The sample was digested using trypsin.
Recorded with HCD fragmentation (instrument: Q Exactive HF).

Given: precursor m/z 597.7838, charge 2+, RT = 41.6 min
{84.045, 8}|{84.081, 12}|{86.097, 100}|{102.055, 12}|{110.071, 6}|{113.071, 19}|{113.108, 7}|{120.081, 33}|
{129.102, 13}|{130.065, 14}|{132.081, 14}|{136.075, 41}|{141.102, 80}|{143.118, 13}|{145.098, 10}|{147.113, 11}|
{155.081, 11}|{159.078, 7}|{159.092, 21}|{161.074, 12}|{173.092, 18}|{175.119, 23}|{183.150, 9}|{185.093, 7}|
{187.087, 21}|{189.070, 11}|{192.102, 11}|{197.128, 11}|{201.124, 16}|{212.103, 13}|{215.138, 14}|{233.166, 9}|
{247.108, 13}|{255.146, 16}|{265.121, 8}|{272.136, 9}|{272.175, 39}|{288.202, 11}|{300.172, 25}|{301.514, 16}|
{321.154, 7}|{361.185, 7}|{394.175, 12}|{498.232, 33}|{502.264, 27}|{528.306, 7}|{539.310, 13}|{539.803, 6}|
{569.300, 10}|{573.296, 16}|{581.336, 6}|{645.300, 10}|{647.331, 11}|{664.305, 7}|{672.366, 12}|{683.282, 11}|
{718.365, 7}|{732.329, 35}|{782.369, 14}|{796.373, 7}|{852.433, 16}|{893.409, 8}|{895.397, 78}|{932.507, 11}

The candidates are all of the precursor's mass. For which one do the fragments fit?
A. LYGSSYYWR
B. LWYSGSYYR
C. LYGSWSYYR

Candidate B.

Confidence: 0.95
Fragment ions:
  175.119 y(1)
  645.300 y(5)
  732.329 y(6)
  895.397 y(7)
  300.172 b(2)
  321.154 y(2)-NH3
  272.175 a(2)
  86.097 immonium L/I
  136.075 immonium Y
  159.092 immonium W